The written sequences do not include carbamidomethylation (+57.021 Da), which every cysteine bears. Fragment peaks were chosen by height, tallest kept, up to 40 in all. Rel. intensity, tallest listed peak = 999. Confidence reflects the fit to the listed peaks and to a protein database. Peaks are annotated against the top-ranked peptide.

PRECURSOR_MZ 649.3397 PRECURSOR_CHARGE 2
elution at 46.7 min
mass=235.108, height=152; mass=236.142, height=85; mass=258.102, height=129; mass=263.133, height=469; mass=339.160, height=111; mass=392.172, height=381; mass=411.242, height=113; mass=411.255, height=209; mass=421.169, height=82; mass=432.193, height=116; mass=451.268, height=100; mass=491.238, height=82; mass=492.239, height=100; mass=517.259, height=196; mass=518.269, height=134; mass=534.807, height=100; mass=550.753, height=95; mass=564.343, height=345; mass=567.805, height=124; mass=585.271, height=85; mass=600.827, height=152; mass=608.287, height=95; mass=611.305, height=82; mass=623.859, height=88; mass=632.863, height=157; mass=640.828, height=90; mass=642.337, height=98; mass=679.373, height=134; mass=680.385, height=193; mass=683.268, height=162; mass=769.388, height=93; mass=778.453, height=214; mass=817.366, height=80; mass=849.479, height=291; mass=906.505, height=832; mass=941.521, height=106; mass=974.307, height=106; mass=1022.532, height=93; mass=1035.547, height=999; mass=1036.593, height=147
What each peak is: y3 +IYR = 451.268; y4 +I = 564.343; y5 +D = 679.373; y6 +V = 778.453; y7 +A = 849.479; y8 +G = 906.505; y9 +E = 1035.547; y9++ = 518.269; y10++ +V = 567.805; precursor-NH3++ = 640.828
Putative peptide: YVEGAVDIIYR
Confidence: very strong
Molecular formula: C60H92N14O18 | Monoisotopic mass: 1296.6714 Da | Matched intensity: 44% | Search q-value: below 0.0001

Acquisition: The protease used was trypsin.